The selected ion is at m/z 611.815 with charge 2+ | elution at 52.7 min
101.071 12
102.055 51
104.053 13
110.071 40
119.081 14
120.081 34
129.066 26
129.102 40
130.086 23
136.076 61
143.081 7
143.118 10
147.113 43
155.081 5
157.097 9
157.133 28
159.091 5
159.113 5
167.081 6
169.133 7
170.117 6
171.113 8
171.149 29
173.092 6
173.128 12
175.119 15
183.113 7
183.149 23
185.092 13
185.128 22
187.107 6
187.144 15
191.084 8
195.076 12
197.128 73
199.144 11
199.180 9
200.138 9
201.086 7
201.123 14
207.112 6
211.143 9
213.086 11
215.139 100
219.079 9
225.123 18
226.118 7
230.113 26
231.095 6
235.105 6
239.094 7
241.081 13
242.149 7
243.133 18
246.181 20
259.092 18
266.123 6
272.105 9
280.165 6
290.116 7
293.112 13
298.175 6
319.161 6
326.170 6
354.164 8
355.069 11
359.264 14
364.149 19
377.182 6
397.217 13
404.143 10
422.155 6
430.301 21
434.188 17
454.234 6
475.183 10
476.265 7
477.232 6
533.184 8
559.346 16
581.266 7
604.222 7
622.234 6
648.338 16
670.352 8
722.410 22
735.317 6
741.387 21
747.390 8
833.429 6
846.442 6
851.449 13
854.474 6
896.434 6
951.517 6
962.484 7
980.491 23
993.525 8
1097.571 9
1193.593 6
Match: EIEEYEALVK (prob. 99%)
Molecular formula: C55H87N11O20 | Calculated mass: 1221.6129 Da | Explained intensity: 37% | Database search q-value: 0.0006 | Protein match: Structural maintenance of chromosomes protein (glu, Q9U6I2) | Measured neutral mass: 1221.615 Da
Assigned peaks: 102.055 is a1; 129.102 is y1-H2O; 130.086 is y1-NH3; 136.076 is Y immonium; 147.113 is y1; 215.139 is a2; 225.123 is b2-H2O; 243.133 is b2; 246.181 is y2; 354.164 is b3-H2O; 359.264 is y3; 364.149 is internal YEA; 404.143 is internal EEY-H2O; 422.155 is internal EEY; 430.301 is y4; 477.232 is internal YEAL; 559.346 is y5; 722.410 is y6; 833.429 is y7-H2O; 851.449 is y7; 962.484 is y8-H2O; 980.491 is y8

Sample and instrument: Sample source (organism): Drosophila melanogaster. Protein cleavage by trypsin. These are HCD spectra acquired on Q Exactive.